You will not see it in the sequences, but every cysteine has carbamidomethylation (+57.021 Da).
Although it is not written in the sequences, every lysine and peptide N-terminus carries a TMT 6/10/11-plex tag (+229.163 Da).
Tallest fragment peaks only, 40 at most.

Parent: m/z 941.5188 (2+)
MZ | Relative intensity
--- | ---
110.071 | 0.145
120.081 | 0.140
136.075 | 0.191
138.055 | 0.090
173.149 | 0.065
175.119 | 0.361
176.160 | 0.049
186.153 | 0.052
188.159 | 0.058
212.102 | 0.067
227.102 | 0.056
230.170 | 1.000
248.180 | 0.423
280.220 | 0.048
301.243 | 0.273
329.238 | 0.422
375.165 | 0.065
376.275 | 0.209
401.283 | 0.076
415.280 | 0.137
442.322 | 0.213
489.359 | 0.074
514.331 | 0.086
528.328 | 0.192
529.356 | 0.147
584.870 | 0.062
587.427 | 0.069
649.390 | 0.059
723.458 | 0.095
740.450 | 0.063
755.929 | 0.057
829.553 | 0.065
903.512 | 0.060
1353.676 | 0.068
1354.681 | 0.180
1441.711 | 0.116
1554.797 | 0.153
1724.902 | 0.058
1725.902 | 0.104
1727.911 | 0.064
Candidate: VLSPNYVVQLYSDR [90%]
Formula: C83[13C]4H137N20[15N]O25 | Error: +1.7 ppm | Explained intensity: 48% | Bonds covered: 6 of 13 | Protein: Polynucleotide 5'-hydroxyl-kinase NOL9 (Nol9, Q3TZX8) | Location: 441-454 | Precursor neutral mass: 1881.023 Da | Order taken from the database: P4-N5, V7-D13
Assignments:
- 175.119: y1
- 1353.676: y11
- 329.238: b1
- 442.322: b2
- 529.356: b3
- 740.450: b5
- 903.512: b6
- 301.243: a1
- 375.165: internal PNY
- 136.075: Y immonium
- 230.170: cleaved tag

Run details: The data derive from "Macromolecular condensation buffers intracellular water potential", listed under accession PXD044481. This sample is of Mus musculus origin. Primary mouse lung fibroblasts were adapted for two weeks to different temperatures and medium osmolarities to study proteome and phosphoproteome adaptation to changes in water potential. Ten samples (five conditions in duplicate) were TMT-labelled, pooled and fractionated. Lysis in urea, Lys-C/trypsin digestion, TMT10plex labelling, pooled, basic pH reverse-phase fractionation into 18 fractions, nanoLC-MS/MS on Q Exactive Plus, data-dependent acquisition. Sample details: material: primary lung fibroblasts; tmt channels: control, hypoosmotic, hyperosmotic, low temperature, high temperature (duplicates) mixed in one run. Enzymatic digestion was performed using trypsin. Precursors were fragmented using HCD.